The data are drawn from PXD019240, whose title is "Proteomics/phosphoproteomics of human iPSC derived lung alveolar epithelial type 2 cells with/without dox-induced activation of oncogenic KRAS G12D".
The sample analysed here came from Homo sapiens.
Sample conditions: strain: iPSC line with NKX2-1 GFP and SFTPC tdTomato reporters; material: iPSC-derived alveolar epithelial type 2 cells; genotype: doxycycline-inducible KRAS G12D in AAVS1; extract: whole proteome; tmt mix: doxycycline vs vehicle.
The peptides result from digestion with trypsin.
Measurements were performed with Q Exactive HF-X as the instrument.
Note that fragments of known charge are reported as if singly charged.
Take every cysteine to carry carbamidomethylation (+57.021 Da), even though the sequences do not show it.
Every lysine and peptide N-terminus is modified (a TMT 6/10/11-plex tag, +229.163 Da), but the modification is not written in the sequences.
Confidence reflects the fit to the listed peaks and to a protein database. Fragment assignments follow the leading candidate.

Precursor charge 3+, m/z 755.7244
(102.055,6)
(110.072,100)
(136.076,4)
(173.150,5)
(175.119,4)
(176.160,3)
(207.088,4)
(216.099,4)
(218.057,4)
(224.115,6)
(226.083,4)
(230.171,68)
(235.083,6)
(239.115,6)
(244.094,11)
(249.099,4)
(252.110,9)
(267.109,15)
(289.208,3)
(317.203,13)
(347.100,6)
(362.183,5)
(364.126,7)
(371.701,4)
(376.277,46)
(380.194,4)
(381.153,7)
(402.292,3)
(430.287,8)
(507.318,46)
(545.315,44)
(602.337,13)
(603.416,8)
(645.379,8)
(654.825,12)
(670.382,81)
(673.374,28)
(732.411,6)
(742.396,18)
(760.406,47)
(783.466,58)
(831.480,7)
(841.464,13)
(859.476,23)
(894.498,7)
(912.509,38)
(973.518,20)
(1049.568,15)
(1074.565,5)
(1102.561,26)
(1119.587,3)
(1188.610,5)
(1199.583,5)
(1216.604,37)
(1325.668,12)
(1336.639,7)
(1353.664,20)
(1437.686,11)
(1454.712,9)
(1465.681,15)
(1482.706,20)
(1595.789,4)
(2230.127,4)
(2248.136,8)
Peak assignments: 102.055 = imm. E; 110.072 = imm. H; 136.076 = imm. Y; 216.099 = int. GAS; 224.115 = int. NH-28; 226.083 = int. NE-18; 230.171 = whole tag; 239.115 = int. HE-28; 244.094 = int. NE; 249.099 = int. HE-18; 252.110 = int. NH; 267.109 = int. HE; 289.208 = a1; 317.203 = b1; 362.183 = int. HEI-18; 376.277 = y1; 380.194 = int. HEI; 381.153 = int. ENH; 402.292 = a2; 430.287 = b2; 507.318 = y2; 545.315 = b3; 602.337 = b4; 645.379 = a5; 670.382 = y3; 673.374 = b5; 732.411 = a6; 742.396 = b6-18; 760.406 = b6; 783.466 = y4; 831.480 = a7; 841.464 = b7-18; 859.476 = b7; 894.498 = y5-18; 912.509 = y5; 973.518 = b8; 1049.568 = y6; 1074.565 = a9; 1102.561 = b9; 1188.610 = a10; 1199.583 = b10-17; 1216.604 = b10; 1325.668 = a11; 1336.639 = b11-17; 1353.664 = b11; 1454.712 = a12; 1465.681 = b12-17; 1482.706 = b12; 1595.789 = b13
Matches: {"SLDGASVNENHEIYMK": "99%"}
PTMs: only the fixed ones | Formula: C92[13C]8H159N23[15N]2O32S | Calculated mass: 2264.1513 Da | Explained intensity: 92% | Bond coverage: 15 of 15 | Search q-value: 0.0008